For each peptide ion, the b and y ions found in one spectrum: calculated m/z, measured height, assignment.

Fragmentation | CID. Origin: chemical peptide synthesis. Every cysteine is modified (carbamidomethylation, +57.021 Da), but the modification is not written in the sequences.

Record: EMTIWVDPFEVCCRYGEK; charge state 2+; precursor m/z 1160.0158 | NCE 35
333.177 1 y3
362.138 1 b3
475.222 1 b4
496.240 2 y4
600.760 1 y9²⁺
652.341 3 y5
661.301 4 b5
760.370 2 b6
812.372 6 y6
829.869 2 y13²⁺
912.399 1 b14²⁺
922.908 9 y14²⁺
972.403 23 y7
972.450 23 b8
993.931 2 b15²⁺
1022.442 2 b16²⁺
1029.974 3 y16²⁺
1071.471 18 y8
1086.963 3 b17²⁺
1095.495 11 y17²⁺
1119.518 10 b9
1200.514 8 y9
1248.561 1 b10
1347.582 2 y10
1347.629 2 b11
1444.635 100 y11
1559.662 32 y12
1658.730 6 y13
1823.791 1 b14
1844.809 2 y14
1957.894 1 y15
1986.855 1 b15

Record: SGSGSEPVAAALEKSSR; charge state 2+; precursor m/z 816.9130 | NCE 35
262.151 1 y2
289.114 1 b4
349.183 5 y3
376.146 1 b5
431.243 1 y8²⁺
466.762 1 y9²⁺
477.278 11 y4
505.189 4 b6
516.296 1 y10²⁺
564.822 22 y11²⁺
602.242 1 b7
606.321 12 y5
629.344 6 y12²⁺
672.859 4 y13²⁺
686.341 1 b15²⁺
701.310 10 b8
701.370 10 y14²⁺
719.405 13 y6
744.886 11 y15²⁺
772.347 5 b9
773.397 4 y16²⁺
790.442 22 y7
843.384 3 b10
861.479 25 y8
914.421 3 b11
932.516 30 y9
1027.505 2 b12
1031.584 5 y10
1128.637 100 y11
1156.548 3 b13
1257.680 5 y12
1284.643 1 b14
1344.712 1 y13
1371.675 1 b15
1401.733 1 y14
1458.707 1 b16
1488.765 1 y15

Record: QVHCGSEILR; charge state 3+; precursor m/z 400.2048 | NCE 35
175.119 64 y1
183.100 6 b3²⁺
201.147 28 y3²⁺
228.134 5 b2
263.116 5 b4²⁺
265.668 6 y4²⁺
288.203 100 y2
291.626 12 b5²⁺
309.184 7 y5²⁺
335.142 23 b6²⁺
365.193 27 b3
399.664 1 b7²⁺
401.287 11 y3
417.711 89 y7²⁺
456.206 13 b8²⁺
486.240 42 y8²⁺
525.224 5 b4
530.330 78 y4
535.774 16 y9²⁺
582.245 15 b5
617.362 16 y5
669.277 5 b6
674.383 13 y6
798.320 5 b7
834.414 4 y7
911.404 3 b8

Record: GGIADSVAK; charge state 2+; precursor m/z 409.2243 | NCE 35
115.050 1 b2
147.113 3 y1
202.629 1 y4²⁺
218.150 6 y2
228.134 30 b3
260.142 1 y5²⁺
295.661 1 y6²⁺
299.171 19 b4
317.218 1 y3
352.203 60 y7²⁺
380.714 2 y8²⁺
404.250 1 y4
414.198 1 b5
501.230 1 b6
519.277 45 y5
590.314 100 y6
600.299 3 b7
671.336 4 b8
703.398 4 y7
760.420 1 y8

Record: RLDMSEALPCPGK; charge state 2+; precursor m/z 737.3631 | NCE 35
270.192 4 b2
301.187 40 y3
336.181 1 y6²⁺
371.699 1 y7²⁺
385.219 14 b3
402.189 1 b7²⁺
436.221 1 y8²⁺
458.731 5 b8²⁺
461.218 5 y4
507.258 1 b9²⁺
516.260 3 b4
545.257 3 y10²⁺
558.270 54 y5
587.273 3 b10²⁺
603.292 6 b5
659.312 6 y12²⁺
671.354 8 y6
732.334 3 b6
742.392 1 y7
803.372 15 b7
871.434 2 y8
916.456 100 b8
958.466 3 y9
1013.508 6 b9
1089.507 13 y10
1173.539 49 b10
1204.534 1 y11
1270.592 2 b11
1317.618 2 y12
1327.613 5 b12

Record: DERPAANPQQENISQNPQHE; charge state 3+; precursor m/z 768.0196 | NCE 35
245.077 2 b2
285.119 3 y2
285.138 3 b5²⁺
312.640 1 y5²⁺
401.178 2 b3
413.178 2 y3
420.186 1 y7²⁺
426.204 2 b8²⁺
476.728 3 y8²⁺
490.233 2 b9²⁺
498.231 1 b4
510.231 24 y4
533.749 2 y9²⁺
554.263 6 b10²⁺
569.268 1 b5
598.271 4 y10²⁺
618.784 4 b11²⁺
624.274 21 y5
640.305 7 b6
662.300 7 y11²⁺
675.805 11 b12²⁺
732.347 72 b13²⁺
752.332 5 y6
754.348 15 b7
774.856 1 y13²⁺
775.863 2 b14²⁺
831.877 4 y14²⁺
839.364 46 y7
839.893 46 b15²⁺
851.401 1 b8
867.396 2 y15²⁺
896.914 57 b16²⁺
951.440 5 y17²⁺
952.448 6 y8
979.459 100 b9
1009.470 5 b18²⁺
1029.491 81 y18²⁺
1066.491 5 y9
1077.999 4 b19²⁺
1107.518 2 b10
1195.534 3 y10
1236.560 2 b11
1323.592 2 y11
1350.603 1 b12
1550.719 1 b14
1678.778 1 b15

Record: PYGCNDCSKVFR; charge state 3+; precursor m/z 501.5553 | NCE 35
175.119 1 y1
211.132 1 y3²⁺
261.123 5 b2
275.179 1 y4²⁺
318.145 2 b3
322.187 3 y2
398.710 12 y6²⁺
421.256 5 y3
456.224 2 y7²⁺
478.175 2 b4
513.245 2 y8²⁺
549.351 2 y4
591.239 1 b10²⁺
592.218 1 b5
593.261 3 y9²⁺
621.771 100 y10²⁺
636.383 2 y5
664.774 1 b11²⁺
703.303 58 y11²⁺
707.245 4 b6
796.413 2 y6
867.276 1 b7
911.440 1 y7
954.308 1 b8
1025.483 1 y8
1082.403 1 b9

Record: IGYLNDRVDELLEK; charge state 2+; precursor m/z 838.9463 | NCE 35
276.155 9 y2
334.176 6 b3
389.239 16 y3
423.234 1 y7²⁺
447.260 2 b4
466.253 1 b8²⁺
501.285 3 y8²⁺
502.324 26 y4
523.767 6 b9²⁺
561.303 2 b5
588.288 16 b10²⁺
615.820 5 y10²⁺
631.366 61 y5
644.830 23 b11²⁺
672.362 6 y11²⁺
676.330 13 b6
701.372 5 b12²⁺
746.393 10 y6
753.894 14 y12²⁺
765.894 8 b13²⁺
782.404 21 y13²⁺
832.431 4 b7
845.461 2 y7
931.500 9 b8
1001.563 43 y8
1046.526 100 b9
1116.589 5 y9
1175.569 66 b10
1230.632 10 y10
1288.653 59 b11
1343.717 4 y11
1401.737 73 b12
1506.780 1 y12
1530.780 57 b13

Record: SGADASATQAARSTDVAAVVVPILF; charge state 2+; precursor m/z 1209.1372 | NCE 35
402.162 1 b5
489.194 66 b6
489.307 66 y4
560.231 1 b7
588.376 46 y5
638.300 2 b14²⁺
687.444 15 y6
745.348 3 b16²⁺
779.454 1 y15²⁺
780.866 6 b17²⁺
786.512 6 y7
789.337 1 b9
816.385 30 b18²⁺
857.549 26 y8
860.374 3 b10
865.919 72 b19²⁺
915.453 100 b20²⁺
928.587 2 y9
929.525 6 y18²⁺
931.412 1 b11
964.987 36 b21²⁺
965.044 36 y19²⁺
1013.514 8 b22²⁺
1027.655 7 y10
1070.056 23 b23²⁺
1087.513 11 b12
1101.592 3 y22²⁺
1126.598 39 b24²⁺
1137.110 1 y23²⁺
1142.682 2 y11
1165.621 4 y24²⁺
1174.545 7 b13
1275.592 9 b14
1330.762 3 y13
1390.619 6 b15
1486.863 1 y14
1489.688 19 b16
1557.900 1 y15
1560.725 8 b17
1628.937 2 y16
1631.762 21 b18
1730.830 32 b19
1756.996 1 y17
1829.899 54 b20
1928.967 82 b21
1929.080 82 y19

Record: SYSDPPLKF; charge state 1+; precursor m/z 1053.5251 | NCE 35
294.181 1 y2
338.135 1 b3
407.265 1 y3
453.162 1 b4
504.318 3 y4
550.214 1 b5
601.371 100 y5
647.267 1 b6
716.398 1 y6
760.351 16 b7
803.430 1 y7
888.446 4 b8
966.493 1 y8

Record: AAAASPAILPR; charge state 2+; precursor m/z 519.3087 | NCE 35
175.119 1 y1
214.119 11 b3
272.172 18 y2
285.156 14 b4
285.192 14 y5²⁺
333.719 4 y6²⁺
372.188 43 b5
377.235 5 y7²⁺
385.256 35 y3
412.753 1 y8²⁺
448.272 18 y9²⁺
469.241 2 b6
483.790 3 y10²⁺
498.340 4 y4
540.278 2 b7
569.377 3 y5
653.362 26 b8
666.430 100 y6
753.462 47 y7
766.446 16 b9
824.499 14 y8
863.499 1 b10
895.536 8 y9

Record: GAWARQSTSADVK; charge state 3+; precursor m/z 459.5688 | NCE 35
129.066 1 b2
147.113 2 y1
181.108 1 y3²⁺
216.626 1 y4²⁺
246.181 27 y2
260.142 1 y5²⁺
271.645 1 b5²⁺
310.666 2 y6²⁺
315.145 10 b3
335.675 7 b6²⁺
354.182 2 y7²⁺
361.208 1 y3
379.191 11 b7²⁺
386.182 5 b4
418.211 7 y8²⁺
429.714 12 b8²⁺
432.245 16 y4
473.230 3 b9²⁺
496.262 15 y9²⁺
508.749 2 b10²⁺
519.277 21 y5
531.781 59 y10²⁺
542.283 4 b5
566.263 24 b11²⁺
615.797 7 b12²⁺
620.325 12 y6
624.820 100 y11²⁺
660.339 2 y12²⁺
670.342 3 b6
707.357 6 y7
757.374 2 b7
835.416 1 y8
858.422 1 b8
945.454 1 b9

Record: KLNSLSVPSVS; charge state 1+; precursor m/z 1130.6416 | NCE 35
356.229 1 b3
389.203 1 y4
443.261 1 b4
488.271 1 y5
556.345 7 b5
575.304 1 y6
643.377 4 b6
688.388 1 y7
742.446 100 b7
775.420 1 y8
839.499 6 b8
889.463 1 y9
926.531 5 b9
1002.547 1 y10
1025.599 69 b10